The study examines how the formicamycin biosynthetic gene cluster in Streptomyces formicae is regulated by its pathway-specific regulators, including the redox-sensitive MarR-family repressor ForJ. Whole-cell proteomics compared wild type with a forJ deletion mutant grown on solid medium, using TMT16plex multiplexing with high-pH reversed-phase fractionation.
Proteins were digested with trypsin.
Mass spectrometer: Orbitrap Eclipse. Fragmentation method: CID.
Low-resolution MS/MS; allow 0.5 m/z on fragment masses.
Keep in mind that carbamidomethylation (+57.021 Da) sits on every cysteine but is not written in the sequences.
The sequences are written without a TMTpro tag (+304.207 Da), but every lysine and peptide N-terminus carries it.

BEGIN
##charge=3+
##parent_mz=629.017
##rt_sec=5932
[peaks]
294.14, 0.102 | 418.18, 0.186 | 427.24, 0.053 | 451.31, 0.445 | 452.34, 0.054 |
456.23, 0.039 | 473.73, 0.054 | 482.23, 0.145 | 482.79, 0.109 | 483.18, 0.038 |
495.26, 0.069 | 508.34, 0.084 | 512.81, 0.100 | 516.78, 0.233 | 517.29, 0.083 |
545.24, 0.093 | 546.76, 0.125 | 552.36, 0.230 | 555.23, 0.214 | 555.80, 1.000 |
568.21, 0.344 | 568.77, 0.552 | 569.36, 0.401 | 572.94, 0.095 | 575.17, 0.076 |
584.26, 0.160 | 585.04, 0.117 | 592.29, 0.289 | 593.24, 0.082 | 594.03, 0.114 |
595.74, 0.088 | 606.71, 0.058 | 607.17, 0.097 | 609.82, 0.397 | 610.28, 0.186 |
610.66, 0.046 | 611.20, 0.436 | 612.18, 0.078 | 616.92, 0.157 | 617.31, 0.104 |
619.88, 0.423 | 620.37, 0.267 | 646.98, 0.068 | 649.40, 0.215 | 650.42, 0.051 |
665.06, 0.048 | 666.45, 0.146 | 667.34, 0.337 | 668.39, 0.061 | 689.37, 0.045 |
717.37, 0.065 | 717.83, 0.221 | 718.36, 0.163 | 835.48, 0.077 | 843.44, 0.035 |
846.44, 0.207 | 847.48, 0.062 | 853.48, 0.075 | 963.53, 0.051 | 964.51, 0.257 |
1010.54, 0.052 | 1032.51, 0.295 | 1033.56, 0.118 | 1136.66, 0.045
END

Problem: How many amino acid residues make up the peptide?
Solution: 10 residues long.

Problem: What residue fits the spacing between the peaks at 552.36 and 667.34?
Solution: With a residue mass of 115.03, aspartate (D) matches the gap of 114.98.

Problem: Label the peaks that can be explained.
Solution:
427.24  y4 2+
451.31  y1
452.34  y1 isotope
516.78  b6 2+
552.36  y2
609.82  b7 2+
649.40  y7 2+ or y3-H2O
667.34  y3
668.39  y3 isotope
717.37  b4
717.83  b9 2+
835.48  y4-H2O
846.44  b5
847.48  b5 isotope
853.48  y4
1032.51  b6
1033.56  b6 isotope

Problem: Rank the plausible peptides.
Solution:
1) GLLEEWWDTK (99%)